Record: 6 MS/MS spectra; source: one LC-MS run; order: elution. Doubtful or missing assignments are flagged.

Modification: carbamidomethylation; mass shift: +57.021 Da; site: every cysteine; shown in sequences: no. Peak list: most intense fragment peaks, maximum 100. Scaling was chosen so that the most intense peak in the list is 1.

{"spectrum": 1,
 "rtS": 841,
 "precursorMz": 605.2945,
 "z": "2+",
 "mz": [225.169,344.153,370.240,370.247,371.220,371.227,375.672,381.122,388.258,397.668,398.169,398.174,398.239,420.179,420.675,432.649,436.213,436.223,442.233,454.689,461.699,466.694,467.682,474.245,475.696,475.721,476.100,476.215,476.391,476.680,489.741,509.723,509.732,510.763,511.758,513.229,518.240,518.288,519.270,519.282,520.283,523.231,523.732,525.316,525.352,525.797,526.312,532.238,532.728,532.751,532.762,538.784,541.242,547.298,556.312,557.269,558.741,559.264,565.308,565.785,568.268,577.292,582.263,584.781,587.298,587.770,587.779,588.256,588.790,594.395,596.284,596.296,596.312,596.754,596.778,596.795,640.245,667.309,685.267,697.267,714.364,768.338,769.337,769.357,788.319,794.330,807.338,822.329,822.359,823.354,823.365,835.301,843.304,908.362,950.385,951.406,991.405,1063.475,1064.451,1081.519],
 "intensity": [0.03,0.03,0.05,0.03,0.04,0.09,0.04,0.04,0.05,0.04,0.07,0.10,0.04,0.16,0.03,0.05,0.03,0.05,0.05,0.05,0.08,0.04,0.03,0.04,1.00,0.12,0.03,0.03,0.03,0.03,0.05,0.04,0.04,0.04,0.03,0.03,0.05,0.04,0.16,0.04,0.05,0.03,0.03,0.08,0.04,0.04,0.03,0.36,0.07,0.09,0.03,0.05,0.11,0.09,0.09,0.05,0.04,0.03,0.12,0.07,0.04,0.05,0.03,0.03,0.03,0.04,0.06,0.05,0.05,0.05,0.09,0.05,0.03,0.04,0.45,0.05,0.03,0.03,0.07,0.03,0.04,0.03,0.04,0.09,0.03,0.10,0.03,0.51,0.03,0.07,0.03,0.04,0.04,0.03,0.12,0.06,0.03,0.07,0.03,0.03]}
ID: GDRIY(ph)HQLK - very strong
Annotation:
m/z 475.696: b7++
m/z 822.329: b6+
m/z 596.778: precursor-NH3++
m/z 532.238: b8++
m/z 519.270: y7++
m/z 950.385: b7+
m/z 794.330: a6+
m/z 371.227: y3-NH3+
m/z 556.312: precursor-H3PO4++
m/z 596.284: precursor-H2O++
m/z 525.316: y4+
m/z 1063.475: b8+
m/z 685.267: b5+
m/z 388.258: y3+
m/z 442.233: b4+
m/z 466.694: b7-H2O++
m/z 568.268: y8-NH3++
m/z 510.763: y7-NH3++
m/z 523.732: b8-NH3++
m/z 768.338: y5+
m/z 370.247: y3-H2O+
m/z 523.231: b8-H2O++

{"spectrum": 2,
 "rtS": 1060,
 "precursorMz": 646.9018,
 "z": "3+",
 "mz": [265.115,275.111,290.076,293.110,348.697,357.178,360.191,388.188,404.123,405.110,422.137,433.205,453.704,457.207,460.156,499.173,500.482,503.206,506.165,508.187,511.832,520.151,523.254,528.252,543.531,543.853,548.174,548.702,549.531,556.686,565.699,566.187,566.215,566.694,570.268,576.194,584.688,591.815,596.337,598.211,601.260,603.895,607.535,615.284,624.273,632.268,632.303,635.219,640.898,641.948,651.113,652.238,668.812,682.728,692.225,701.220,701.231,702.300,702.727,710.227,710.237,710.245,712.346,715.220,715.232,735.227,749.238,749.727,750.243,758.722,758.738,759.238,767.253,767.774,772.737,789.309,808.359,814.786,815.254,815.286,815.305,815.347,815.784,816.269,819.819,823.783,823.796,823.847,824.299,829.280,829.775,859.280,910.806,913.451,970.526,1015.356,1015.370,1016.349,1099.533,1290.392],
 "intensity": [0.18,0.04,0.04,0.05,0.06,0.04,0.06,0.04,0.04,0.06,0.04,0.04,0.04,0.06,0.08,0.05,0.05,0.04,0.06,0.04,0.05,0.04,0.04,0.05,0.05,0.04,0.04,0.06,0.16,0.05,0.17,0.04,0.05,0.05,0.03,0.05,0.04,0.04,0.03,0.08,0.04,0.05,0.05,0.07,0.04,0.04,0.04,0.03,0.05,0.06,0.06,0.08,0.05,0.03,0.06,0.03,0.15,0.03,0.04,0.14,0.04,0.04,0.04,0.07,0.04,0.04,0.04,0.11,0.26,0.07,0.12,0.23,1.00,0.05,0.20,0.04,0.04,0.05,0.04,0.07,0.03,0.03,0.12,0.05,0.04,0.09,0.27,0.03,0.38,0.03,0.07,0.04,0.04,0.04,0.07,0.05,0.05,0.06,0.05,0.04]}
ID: EYINECDSDY(ph)HEER - very strong
Annotation:
m/z 767.253: y11++
m/z 824.299: y12++ isotope
m/z 823.796: y12++
m/z 265.115: a2+
m/z 565.699: y8++
m/z 549.531: y12+++
m/z 710.227: y10++
m/z 815.784: y12-NH3++ isotope
m/z 758.738: y11-NH3++
m/z 815.286: y12-NH3++
m/z 405.110: ECD internal
m/z 1015.356: y7+
m/z 640.898: precursor-H2O+++
m/z 499.173: y7-H2O++
m/z 556.686: y8-H2O++
m/z 814.786: y12-H2O++
m/z 293.110: b2+
m/z 1290.392: y9+
m/z 404.123: NEC internal
m/z 357.178: INE internal
m/z 433.205: y3+
m/z 503.206: b4-NH3+
m/z 632.268: b5-NH3+
m/z 388.188: b3-H2O+
m/z 508.187: y7++
m/z 570.268: y4+
m/z 701.220: y10-H2O++

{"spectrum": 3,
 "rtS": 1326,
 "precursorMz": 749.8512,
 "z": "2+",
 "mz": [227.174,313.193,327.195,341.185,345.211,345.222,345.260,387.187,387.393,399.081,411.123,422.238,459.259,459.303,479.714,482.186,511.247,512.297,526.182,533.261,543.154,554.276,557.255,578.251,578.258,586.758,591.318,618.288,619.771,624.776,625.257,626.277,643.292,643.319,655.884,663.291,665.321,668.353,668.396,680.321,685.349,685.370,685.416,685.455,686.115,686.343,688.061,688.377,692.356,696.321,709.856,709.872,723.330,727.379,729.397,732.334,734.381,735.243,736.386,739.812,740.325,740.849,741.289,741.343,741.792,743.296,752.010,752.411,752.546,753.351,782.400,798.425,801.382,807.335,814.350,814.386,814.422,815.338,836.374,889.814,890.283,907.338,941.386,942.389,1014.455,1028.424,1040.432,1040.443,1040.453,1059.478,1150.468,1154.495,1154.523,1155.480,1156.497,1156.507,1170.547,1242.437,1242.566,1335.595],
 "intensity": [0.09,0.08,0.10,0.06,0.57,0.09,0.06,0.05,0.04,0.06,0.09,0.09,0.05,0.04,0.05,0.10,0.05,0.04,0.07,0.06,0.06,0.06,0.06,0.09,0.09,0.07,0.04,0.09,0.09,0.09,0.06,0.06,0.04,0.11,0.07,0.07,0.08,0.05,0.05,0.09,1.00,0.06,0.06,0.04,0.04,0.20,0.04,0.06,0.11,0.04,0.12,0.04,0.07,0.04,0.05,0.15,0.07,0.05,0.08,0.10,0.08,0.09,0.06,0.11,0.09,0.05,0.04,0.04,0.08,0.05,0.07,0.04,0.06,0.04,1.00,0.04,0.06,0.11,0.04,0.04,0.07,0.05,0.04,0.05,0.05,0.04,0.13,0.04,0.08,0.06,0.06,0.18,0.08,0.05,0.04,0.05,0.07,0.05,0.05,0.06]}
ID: VRY(ph)SLDPENPTK - strong
Annotation:
m/z 814.350: b6+
m/z 685.349: y6+
m/z 345.211: y3+
m/z 1154.495: b9+
m/z 741.343: precursor-NH3++
m/z 482.186: b3-NH3+
m/z 740.849: precursor-H2O++
m/z 626.277: b10++
m/z 459.259: y4+
m/z 1040.443: b8+

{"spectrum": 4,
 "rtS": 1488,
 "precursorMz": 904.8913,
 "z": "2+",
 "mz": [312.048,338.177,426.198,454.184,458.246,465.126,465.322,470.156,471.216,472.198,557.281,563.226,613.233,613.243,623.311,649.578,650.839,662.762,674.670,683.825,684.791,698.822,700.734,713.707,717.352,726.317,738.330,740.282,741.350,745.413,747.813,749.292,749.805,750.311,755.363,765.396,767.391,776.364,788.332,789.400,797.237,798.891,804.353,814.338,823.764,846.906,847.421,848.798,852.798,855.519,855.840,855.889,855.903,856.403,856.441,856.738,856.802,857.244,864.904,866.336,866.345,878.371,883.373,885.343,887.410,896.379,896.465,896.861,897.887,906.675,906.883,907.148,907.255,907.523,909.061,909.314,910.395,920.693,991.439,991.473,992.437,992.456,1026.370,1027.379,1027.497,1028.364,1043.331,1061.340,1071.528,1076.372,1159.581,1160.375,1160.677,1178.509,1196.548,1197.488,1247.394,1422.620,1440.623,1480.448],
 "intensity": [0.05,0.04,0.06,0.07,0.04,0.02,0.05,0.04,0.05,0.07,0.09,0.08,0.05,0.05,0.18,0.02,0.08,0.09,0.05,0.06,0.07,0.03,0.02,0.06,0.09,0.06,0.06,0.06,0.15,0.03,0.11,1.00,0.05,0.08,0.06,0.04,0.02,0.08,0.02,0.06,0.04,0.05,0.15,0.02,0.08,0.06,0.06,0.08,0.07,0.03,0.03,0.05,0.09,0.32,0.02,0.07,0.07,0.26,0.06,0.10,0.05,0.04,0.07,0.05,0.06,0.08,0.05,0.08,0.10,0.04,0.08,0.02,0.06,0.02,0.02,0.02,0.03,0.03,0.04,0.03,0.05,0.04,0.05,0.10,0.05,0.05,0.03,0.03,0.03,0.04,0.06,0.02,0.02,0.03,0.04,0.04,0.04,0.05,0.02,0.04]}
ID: NSLPAS(ph)PAHQLSSS(ph)PR - moderate; else NSLPAS(ph)PAHQLSS(ph)SPR - very weak; else NSLPAS(ph)PAHQLS(ph)SSPR - very weak
Positional isomers that this scan does not fully resolve.
Annotation for the first candidate:
m/z 804.353: y14++
m/z 747.813: y13++
m/z 855.903: precursor-H3PO4++
m/z 896.379: precursor-NH3++
m/z 755.363: y14-H3PO4++
m/z 726.317: y6+
m/z 798.891: y15-H3PO4++
m/z 613.233: y5+
m/z 1196.548: b11+
m/z 991.439: y8+
m/z 698.822: y13-H3PO4++

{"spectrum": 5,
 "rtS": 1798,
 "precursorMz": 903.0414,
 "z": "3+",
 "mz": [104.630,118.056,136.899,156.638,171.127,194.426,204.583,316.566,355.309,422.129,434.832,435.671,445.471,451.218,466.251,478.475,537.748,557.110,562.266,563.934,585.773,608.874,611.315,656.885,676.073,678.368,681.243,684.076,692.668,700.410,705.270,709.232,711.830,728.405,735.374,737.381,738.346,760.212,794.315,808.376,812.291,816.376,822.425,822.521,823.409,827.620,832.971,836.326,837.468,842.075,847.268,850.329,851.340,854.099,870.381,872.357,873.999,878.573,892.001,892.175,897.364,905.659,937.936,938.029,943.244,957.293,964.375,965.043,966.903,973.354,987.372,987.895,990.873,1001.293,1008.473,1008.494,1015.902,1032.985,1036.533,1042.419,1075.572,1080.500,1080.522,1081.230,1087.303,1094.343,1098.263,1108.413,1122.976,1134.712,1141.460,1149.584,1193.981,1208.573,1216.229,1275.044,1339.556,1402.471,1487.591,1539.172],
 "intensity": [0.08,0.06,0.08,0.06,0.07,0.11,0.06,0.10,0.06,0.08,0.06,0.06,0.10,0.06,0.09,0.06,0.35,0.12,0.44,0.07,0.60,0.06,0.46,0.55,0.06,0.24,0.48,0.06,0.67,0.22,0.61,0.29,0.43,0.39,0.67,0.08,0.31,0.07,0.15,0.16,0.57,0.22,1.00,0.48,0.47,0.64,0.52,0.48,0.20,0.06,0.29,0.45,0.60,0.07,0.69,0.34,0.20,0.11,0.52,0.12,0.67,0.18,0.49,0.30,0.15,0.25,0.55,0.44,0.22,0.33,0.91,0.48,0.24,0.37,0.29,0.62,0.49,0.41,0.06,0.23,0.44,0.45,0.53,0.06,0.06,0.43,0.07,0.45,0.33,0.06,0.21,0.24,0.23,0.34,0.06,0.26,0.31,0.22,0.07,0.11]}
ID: KQET(ph)AAVCGETDEEAGESGGEGIFR - strong
Annotation:
m/z 822.425: y8+
m/z 870.381: y17++
m/z 897.364: precursor-NH3+++
m/z 735.374: y7+
m/z 611.315: b6-H3PO4+
m/z 1108.413: b21++
m/z 850.329: b15++
m/z 1208.573: y12+
m/z 1008.473: y10+
m/z 678.368: y6+
m/z 808.376: b7+

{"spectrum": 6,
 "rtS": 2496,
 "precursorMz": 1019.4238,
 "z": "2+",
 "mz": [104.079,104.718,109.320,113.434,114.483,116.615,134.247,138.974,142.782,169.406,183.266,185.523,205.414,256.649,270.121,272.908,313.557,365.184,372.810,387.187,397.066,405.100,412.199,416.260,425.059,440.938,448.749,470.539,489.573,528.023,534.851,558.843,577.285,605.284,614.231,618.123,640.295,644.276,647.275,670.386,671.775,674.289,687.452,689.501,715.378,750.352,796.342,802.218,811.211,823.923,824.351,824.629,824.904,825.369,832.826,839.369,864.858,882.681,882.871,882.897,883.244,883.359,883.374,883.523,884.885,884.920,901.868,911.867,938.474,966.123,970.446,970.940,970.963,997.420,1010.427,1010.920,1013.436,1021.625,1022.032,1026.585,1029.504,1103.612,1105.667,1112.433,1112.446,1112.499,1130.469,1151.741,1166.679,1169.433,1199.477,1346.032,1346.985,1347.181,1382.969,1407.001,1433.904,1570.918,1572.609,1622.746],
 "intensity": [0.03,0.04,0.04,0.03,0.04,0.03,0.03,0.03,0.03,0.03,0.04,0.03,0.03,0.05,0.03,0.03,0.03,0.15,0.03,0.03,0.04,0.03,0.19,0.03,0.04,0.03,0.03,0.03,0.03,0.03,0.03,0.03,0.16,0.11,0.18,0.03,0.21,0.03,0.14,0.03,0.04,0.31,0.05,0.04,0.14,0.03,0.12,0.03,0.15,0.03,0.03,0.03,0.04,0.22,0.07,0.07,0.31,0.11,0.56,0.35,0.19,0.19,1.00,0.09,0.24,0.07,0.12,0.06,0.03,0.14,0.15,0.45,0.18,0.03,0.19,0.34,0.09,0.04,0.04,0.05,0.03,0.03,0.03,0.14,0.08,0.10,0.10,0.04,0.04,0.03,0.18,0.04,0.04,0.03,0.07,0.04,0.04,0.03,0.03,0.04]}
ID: WSPAYSFSSDSPLDSS(ph)PK - weak; else WSPAYSFSSDSPLDS(ph)SPK - very weak; else WSPAYSFSSDS(ph)PLDSSPK - very weak
Positional isomers that this scan does not fully resolve.
Annotation for the first candidate:
m/z 882.871: y16++
m/z 1010.920: precursor-NH3++
m/z 674.289: b6-H2O+
m/z 1010.427: precursor-H2O++
m/z 1199.477: y11+
m/z 970.446: precursor-H3PO4++
m/z 1013.436: b9+
m/z 1112.446: y10+
m/z 839.369: b7+

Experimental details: The sample is from Homo sapiens. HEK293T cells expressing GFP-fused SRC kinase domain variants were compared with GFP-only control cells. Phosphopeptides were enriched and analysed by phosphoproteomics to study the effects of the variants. Digestion enzyme: trypsin.